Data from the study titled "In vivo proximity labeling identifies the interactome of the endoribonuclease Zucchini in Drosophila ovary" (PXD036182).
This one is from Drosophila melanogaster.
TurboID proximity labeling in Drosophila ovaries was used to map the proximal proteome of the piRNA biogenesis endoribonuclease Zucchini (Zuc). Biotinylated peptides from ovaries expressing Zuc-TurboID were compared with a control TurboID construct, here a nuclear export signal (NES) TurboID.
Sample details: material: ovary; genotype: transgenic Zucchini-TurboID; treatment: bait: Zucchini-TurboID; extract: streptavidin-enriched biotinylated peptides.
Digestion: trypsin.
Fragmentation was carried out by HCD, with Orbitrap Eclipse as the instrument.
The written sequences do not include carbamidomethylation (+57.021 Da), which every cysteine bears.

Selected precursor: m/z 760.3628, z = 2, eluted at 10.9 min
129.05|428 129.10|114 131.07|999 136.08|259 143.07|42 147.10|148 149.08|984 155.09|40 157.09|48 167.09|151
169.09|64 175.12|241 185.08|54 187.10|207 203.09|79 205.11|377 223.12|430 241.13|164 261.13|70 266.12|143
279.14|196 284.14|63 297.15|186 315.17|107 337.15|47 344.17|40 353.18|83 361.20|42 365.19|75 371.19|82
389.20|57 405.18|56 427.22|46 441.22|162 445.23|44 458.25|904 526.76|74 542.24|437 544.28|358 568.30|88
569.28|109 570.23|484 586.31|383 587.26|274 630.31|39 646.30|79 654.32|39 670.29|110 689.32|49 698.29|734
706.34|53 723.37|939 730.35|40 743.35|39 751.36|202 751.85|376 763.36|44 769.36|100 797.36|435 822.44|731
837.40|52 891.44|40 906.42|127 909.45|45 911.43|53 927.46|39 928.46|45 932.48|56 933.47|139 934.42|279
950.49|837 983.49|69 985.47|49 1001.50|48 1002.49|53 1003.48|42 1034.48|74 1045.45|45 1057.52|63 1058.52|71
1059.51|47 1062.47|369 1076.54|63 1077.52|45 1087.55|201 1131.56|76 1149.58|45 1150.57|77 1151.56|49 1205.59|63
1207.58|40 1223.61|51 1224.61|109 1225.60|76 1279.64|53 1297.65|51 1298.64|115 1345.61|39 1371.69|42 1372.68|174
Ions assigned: 175.12 y1 +R, 361.20 y2 +W, 458.25 y3 +P, 586.31 y4 +Q, 723.37 y5 +H, 822.44 y6 +V, 950.49 y7 +Q, 1087.55 y8 +H, 544.28 y8²⁺, 654.32 y10²⁺ +GY, 570.23 b5, 698.29 b6 +Q, 797.36 b7 +V, 934.42 b8 +H, 1062.47 b9 +Q, 1345.61 b11 +PW, 344.17 y2-NH3, 441.22 y3-NH3, 568.30 y4-H2O, 569.28 y4-NH3, 706.34 y5-NH3, 933.47 y7-NH3, 1045.45 b9-NH3, 542.24 a5, 670.29 a6, 769.36 a7, 906.42 a8, 1034.48 a9, 751.36 prec-H2O²⁺, 751.85 prec-NH3²⁺, 266.12 int. HQ, 284.14 int. PW, 365.19 int. HQV, 136.08 immonium Y
Suggested sequence: (pyro)-QTGYHQVHQPWR
Confidence: 0.99
Alternative assignments: none
Stretches of unproven order: Q1-T2, G3-Y4